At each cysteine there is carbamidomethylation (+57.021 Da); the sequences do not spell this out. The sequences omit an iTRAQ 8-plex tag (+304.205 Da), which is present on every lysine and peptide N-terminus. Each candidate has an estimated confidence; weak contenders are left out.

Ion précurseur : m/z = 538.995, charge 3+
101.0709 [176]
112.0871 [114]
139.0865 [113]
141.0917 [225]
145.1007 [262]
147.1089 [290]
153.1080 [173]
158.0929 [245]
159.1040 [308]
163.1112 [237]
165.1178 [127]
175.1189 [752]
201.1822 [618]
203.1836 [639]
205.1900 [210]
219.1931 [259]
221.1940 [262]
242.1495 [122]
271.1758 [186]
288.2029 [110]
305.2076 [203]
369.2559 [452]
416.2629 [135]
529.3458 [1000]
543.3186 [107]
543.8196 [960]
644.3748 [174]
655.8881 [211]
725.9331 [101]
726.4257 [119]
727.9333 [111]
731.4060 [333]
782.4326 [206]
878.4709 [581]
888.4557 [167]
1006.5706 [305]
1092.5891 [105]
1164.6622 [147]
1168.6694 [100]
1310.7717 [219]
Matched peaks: 175.1189: y1 +R | 288.2029: y2 +I | 416.2629: y3 +Q | 529.3458: y4 +I | 644.3748: y5 +D | 731.4060: y6 +S | 878.4709: y7 +F | 369.2559: b1(2+) +K | 543.8196: b4(2+) +FSD | 158.0929: y1-NH3 | 271.1758: y2-NH3 | 1310.7717: b6-NH3 | 655.8881: b6-NH3(2+) | 242.1495: IQ internal | 101.0709: imm Q | 112.0871: imm R-NH3
Candidate sequences:
  KFSDIQIR, near certain, 99%
Molecular formula: C59[13C]14H123N19[15N]2O19 | Theoretical neutral mass: 1613.9714 Da | Observed mass: 1613.963 Da | Order not fixed by the main ion series: none

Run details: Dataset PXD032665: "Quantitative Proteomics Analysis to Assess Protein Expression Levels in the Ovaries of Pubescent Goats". This one is from Capra hircus. Conditions of this sample: strain: Anhui white goat; material: ovary; itraq mix: prepubertal and pubertal ovaries. Digestion: trypsin. Source instrument: Q Exactive HF.